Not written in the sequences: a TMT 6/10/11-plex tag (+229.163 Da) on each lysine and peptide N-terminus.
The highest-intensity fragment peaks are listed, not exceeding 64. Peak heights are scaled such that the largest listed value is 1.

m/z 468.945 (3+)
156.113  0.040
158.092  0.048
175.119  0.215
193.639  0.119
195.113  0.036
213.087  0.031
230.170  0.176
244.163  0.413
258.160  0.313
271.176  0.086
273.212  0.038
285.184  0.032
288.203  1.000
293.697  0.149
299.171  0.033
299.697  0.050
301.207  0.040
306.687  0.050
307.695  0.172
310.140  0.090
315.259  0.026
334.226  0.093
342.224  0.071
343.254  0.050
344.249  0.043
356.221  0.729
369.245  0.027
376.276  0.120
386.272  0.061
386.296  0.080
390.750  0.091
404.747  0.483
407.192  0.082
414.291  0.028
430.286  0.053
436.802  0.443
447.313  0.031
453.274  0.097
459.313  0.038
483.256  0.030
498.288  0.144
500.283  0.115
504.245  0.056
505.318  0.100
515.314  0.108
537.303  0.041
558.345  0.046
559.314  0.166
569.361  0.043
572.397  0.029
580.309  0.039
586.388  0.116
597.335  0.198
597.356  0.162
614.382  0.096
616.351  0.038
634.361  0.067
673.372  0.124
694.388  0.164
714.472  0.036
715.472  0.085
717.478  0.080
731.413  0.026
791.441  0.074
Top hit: REVPPPPDLR
Probability correct: 99%
Elemental formula: C60[13C]4H106N17[15N]O17
Explained intensity: 66%
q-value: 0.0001
Species: Drosophila melanogaster
Stretches of unproven order: P7-D8
Peak annotations:
156.113  0.040 (unassigned)
158.092  0.048 (y1-NH3)
175.119  0.215 (y1)
193.639  0.119 (b1²⁺)
195.113  0.036 (PP internal)
213.087  0.031 (PD internal)
230.170  0.176 (whole tag)
244.163  0.413 (unassigned)
258.160  0.313 (b2²⁺)
271.176  0.086 (y2-NH3)
273.212  0.038 (unassigned)
285.184  0.032 (unassigned)
288.203  1.000 (y2)
293.697  0.149 (unassigned)
299.171  0.033 (y5²⁺)
299.697  0.050 (unassigned)
301.207  0.040 (unassigned)
306.687  0.050 (unassigned)
307.695  0.172 (b3²⁺)
310.140  0.090 (PPD internal)
315.259  0.026 (unassigned)
334.226  0.093 (unassigned)
342.224  0.071 (unassigned)
343.254  0.050 (unassigned)
344.249  0.043 (unassigned)
356.221  0.729 (b4²⁺)
369.245  0.027 (unassigned)
376.276  0.120 (unassigned)
386.272  0.061 (b1)
386.296  0.080 (unassigned)
390.750  0.091 (unassigned)
404.747  0.483 (b5²⁺)
407.192  0.082 (PPPD internal)
414.291  0.028 (unassigned)
430.286  0.053 (unassigned)
436.802  0.443 (unassigned)
447.313  0.031 (unassigned)
453.274  0.097 (b6²⁺)
459.313  0.038 (unassigned)
483.256  0.030 (y4-NH3)
498.288  0.144 (b2-NH3)
500.283  0.115 (y4)
504.245  0.056 (PPPPD internal)
505.318  0.100 (unassigned)
515.314  0.108 (b2)
537.303  0.041 (unassigned)
558.345  0.046 (unassigned)
559.314  0.166 (b8²⁺)
569.361  0.043 (unassigned)
572.397  0.029 (unassigned)
580.309  0.039 (y5-NH3)
586.388  0.116 (a3)
597.335  0.198 (y5)
597.356  0.162 (b3-NH3)
614.382  0.096 (b3)
616.351  0.038 (unassigned)
634.361  0.067 (unassigned)
673.372  0.124 (unassigned)
694.388  0.164 (y6)
714.472  0.036 (unassigned)
715.472  0.085 (unassigned)
717.478  0.080 (unassigned)
731.413  0.026 (unassigned)
791.441  0.074 (y7)

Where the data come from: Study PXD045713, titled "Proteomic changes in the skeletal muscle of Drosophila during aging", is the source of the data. The sample comes from Drosophila melanogaster. Sample conditions: run type: fraction series; strain: w1118; material: thorax (skeletal muscle), male; mixed conditions: age 1 week and 8 weeks; fraction: 6. Proteins were cut into peptides with trypsin. Recorded with HCD fragmentation (instrument: Orbitrap Fusion).